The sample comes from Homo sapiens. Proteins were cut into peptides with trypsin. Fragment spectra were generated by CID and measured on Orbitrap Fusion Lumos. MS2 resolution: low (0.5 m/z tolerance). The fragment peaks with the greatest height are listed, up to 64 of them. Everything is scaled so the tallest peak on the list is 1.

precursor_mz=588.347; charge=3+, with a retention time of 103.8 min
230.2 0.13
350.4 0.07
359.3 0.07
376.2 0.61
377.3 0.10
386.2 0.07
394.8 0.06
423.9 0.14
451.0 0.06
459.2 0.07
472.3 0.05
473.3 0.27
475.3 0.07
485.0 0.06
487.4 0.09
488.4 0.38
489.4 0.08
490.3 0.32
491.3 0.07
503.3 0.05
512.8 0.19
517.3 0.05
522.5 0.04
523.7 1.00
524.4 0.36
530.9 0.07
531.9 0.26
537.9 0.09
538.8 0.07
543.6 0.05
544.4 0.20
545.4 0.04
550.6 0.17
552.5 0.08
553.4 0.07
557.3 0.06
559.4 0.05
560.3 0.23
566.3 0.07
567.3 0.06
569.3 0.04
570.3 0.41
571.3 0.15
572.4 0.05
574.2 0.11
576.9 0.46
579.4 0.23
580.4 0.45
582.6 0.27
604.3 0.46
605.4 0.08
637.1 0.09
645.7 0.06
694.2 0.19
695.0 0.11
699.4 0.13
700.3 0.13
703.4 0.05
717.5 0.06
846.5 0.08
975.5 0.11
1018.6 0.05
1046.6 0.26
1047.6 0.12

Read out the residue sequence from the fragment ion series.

With m/z 588.347 and charge 3+, the precursor has a neutral mass of 1762.019 Da.

y series, C-terminal end first, starting from the mass of water plus a proton (19.018):
y1 376.2: +357.2 = K(+229.16)
y2 490.3: +114.1 = N
y3 604.3: +114.0 = N
y4 717.5: +113.2 = L/I
The whole peptide (MH+) lies 1045.5 above the last y ion, matching an unresolved gap

b series | from N-terminus | start H+ (1.007):
b? 699.4: +698.4 = an unresolved gap
b? 846.5: +147.1 = F
b? 975.5: +129.0 = E
b? 1046.6: +71.1 = A

Combined: [gap 698.4]FEALNNK(tmt). These steps give only the mass of each gap. Mass does not tell L from I, so L stands for either.

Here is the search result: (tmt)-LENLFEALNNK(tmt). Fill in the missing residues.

The gap of 698.4 is (tmt)-LENL, calculated 698.417.
Total: 1762.003 Da calculated, 1762.019 Da from the precursor.

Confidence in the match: 99%
Peak labels:
376.2 y1
377.3 y1 iso1
394.8 y5^2+
423.9 b5^2+
459.2 y6^2+
473.3 y2-17
488.4 b6^2+
490.3 y2
491.3 y2 iso1
523.7 b7^2+
569.3 b3-17
580.4 b8^2+
582.6 precursor-18^3+
604.3 y3
605.4 y3 iso1
694.2 b10^2+
699.4 b4
700.3 y4-17
717.5 y4
846.5 b5
975.5 b6
1046.6 b7
1047.6 b7 iso1